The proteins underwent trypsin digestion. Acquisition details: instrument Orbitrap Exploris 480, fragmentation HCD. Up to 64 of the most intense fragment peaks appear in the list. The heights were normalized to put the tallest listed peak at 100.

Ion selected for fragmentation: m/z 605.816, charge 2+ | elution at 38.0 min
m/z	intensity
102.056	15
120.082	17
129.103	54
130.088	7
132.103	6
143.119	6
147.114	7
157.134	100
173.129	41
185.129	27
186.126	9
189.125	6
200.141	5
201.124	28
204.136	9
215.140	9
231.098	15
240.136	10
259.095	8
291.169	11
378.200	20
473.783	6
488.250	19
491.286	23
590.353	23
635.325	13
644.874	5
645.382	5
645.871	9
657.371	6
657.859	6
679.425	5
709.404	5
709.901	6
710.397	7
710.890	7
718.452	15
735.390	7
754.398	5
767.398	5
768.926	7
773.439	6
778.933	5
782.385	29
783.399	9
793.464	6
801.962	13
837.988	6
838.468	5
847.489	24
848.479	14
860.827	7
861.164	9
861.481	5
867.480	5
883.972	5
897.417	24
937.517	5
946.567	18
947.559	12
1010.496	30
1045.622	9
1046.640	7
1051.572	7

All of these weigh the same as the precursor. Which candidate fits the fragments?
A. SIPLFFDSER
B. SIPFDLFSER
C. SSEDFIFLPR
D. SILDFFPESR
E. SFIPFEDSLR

Final answer: D, SILDFFPESR. Matched b and y ions stand at 2 for A, 2 for B, 0 for C, 6 for D and 0 for E.

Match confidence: confident
Peaks accounted for: {"a2": 173.129, "y8": 1010.496, "y6": 782.385, "b2": 201.124, "y7": 897.417, "y4": 488.250, "immonium F": 120.082, "immonium E": 102.056, "y5": 635.325}
Looks chimeric with: ALEEPLRQIANNAGKEGSVVVEKVLSSGK, charge 5, m/z 605.34; its peaks: y1 147.114, b2 185.129, y2 204.136, y3 291.169, y4 378.200, y5 491.286, y6 590.353, y7 718.452, y8 847.489, b8 937.517, y9 946.567